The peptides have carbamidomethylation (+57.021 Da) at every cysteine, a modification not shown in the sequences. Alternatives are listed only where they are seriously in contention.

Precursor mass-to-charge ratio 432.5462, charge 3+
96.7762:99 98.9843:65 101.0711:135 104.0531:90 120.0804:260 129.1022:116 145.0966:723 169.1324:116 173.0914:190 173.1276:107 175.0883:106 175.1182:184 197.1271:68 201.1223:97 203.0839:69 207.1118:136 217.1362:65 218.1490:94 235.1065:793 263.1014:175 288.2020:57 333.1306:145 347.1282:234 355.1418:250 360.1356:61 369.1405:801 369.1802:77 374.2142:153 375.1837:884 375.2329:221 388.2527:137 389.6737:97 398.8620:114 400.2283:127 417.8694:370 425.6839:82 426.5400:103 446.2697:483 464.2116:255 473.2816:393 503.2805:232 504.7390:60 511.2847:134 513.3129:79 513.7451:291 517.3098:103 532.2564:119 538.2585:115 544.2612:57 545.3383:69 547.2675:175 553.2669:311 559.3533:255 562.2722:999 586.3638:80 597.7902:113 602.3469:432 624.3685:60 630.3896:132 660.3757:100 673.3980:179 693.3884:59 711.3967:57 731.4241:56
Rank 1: TAPVGGSELASLR + a calcium ion in place of two protons (+37.947 Da) (site open)
Confidence: good, 90%
Measured neutral mass: 1294.617 Da
Fragment matches: 145.0966 [a2], 173.0914 [b2], 175.1182 [y1], 288.2020 [y2], 375.1837 [y11^3], 375.2329 [y3], 398.8620 [y12^3], 426.5400 [precursor-H2O^3], 446.2697 [y4], 464.2116 [y9^2], 504.7390 [y10-H2O^2], 513.7451 [y10^2], 553.2669 [y11-H2O^2], 559.3533 [y5], 562.2722 [y11^2], 597.7902 [y12^2]

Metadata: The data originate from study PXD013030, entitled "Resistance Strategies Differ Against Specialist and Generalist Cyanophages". Recorded for this sample: organism: Synechococcus; treatment: cyanophage infection. Digestion of the proteins employed trypsin. Fragmentation: HCD; instrument: Q Exactive.